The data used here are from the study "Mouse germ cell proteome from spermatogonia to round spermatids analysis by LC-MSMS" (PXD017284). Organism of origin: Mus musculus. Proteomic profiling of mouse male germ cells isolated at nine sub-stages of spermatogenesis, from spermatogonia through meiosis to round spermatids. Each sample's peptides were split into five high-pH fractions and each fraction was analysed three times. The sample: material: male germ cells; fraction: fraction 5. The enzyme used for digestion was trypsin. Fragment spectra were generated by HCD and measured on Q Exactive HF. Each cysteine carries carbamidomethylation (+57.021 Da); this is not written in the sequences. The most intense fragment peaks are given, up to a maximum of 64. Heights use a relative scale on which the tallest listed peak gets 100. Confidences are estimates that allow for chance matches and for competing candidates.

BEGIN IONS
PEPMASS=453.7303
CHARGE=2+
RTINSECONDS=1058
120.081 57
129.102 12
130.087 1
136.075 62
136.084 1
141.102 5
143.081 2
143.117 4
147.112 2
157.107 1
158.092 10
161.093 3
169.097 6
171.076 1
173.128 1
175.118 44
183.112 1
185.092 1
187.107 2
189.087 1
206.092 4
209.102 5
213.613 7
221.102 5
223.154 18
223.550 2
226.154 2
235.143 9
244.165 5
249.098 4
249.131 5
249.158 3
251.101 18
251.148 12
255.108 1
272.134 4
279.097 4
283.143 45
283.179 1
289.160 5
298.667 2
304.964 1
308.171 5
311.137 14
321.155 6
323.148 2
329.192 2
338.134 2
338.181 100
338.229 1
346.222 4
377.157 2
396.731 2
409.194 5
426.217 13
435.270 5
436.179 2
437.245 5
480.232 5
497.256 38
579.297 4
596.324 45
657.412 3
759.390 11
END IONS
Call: FYVAHNR (prob. 0.99)
PTMs: none; Chemical formula: C42H59N13O10; Precursor error: -5.2 ppm; Bonds covered: 6 of 6; Protein: Threonylcarbamoyladenosine tRNA methylthiotransferase (Cdkal1, Q91WE6); Residues: 450-456; Measured neutral mass: 905.446 Da; Order taken from the database: none
Peak labels:
120.08 → imm. F
136.08 → imm. Y
157.11 → y1-H2O+
158.09 → y1-NH3+
175.12 → y1+
209.10 → int(AH)
249.13 → y4++
272.13 → y2-NH3+
283.14 → a2+
289.16 → y2+
298.67 → y5++
308.17 → int(VAH)
311.14 → b2+
409.19 → y3-NH3+
426.22 → y3+
480.23 → y4-NH3+
497.26 → y4+
579.30 → y5-NH3+
596.32 → y5+
759.39 → y6+